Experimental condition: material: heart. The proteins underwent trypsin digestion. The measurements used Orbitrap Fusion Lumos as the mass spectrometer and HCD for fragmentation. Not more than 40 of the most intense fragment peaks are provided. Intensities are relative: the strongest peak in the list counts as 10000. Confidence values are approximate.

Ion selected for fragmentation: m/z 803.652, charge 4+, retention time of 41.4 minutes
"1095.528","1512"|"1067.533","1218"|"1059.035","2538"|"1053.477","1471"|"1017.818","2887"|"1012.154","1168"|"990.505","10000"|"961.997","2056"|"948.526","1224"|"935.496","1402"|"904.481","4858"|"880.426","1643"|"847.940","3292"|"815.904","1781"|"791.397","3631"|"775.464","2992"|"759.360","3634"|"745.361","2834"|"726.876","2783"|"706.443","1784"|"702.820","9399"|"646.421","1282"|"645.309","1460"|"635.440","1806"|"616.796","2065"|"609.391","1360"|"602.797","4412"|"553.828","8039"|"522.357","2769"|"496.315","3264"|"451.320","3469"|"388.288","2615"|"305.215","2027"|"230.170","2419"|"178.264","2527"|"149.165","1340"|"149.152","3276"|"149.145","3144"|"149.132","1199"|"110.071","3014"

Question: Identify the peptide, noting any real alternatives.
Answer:
1. VNK(tmtpro)EC(cam)C(cam)HGDLLEC(cam)ADDRAELAK(tmtpro) (prob. 0.99)

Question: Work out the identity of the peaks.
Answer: 110.071 (imm H), 305.215 (cleaved tag), 451.320 (y1), 496.315 (y6²⁺), 522.357 (y2), 553.828 (y7²⁺), 616.796 (b7²⁺), 635.440 (y3), 645.309 (b8²⁺), 646.421 (b3), 702.820 (b9²⁺), 726.876 (y10²⁺), 759.360 (b10²⁺), 775.464 (b4), 791.397 (y11²⁺), 815.904 (b11²⁺), 847.940 (y12²⁺), 880.426 (b12²⁺), 904.481 (y13²⁺), 935.496 (b5), 961.997 (y14²⁺), 990.505 (y15²⁺), 1053.477 (b15²⁺), 1059.035 (y16²⁺), 1067.533 (a6), 1095.528 (b6)

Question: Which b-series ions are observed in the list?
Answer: b3, b4, b5, b6, b7, b8, b9, b10, b11, b12 and b15.

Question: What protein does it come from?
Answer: Albumin (Alb, P07724), residues 265 to 286.

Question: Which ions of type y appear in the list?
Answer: y1, y2, y3, y6, y7, y10, y11, y12, y13, y14, y15 and y16.

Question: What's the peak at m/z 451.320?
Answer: It is y1 at m/z 451.320: the last residue (K), charge 1+.